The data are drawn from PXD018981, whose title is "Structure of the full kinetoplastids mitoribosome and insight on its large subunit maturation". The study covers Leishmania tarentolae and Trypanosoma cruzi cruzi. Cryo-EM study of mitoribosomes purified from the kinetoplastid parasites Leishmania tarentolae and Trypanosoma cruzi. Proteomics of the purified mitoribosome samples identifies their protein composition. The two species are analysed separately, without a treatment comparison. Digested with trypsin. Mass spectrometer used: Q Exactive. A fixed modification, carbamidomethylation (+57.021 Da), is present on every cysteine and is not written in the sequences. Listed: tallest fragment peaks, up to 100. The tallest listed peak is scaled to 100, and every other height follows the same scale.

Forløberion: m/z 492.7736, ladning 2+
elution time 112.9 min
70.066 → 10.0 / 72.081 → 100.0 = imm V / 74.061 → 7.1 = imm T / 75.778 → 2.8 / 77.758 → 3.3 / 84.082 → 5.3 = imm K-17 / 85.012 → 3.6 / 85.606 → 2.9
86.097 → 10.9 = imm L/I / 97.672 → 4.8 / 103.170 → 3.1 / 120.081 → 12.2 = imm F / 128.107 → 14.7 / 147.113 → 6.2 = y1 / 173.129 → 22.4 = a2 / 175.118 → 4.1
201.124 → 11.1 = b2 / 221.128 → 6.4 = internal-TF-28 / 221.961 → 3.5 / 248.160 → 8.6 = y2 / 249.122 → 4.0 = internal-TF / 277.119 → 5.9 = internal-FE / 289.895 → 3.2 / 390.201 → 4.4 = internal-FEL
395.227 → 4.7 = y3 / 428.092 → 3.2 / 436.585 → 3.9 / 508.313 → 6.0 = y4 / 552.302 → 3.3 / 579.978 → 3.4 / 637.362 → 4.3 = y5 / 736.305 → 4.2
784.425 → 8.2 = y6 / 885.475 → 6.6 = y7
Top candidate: VTFELFTK (prob. 0.99)
PTMs: none
Calculated monoisotopic mass: 983.5328 Da
Backbone bonds with an ion: 7 of 7
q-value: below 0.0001
Protein: Cyclophilin-like protein (LtaPh_3632100, A0A640KWL3)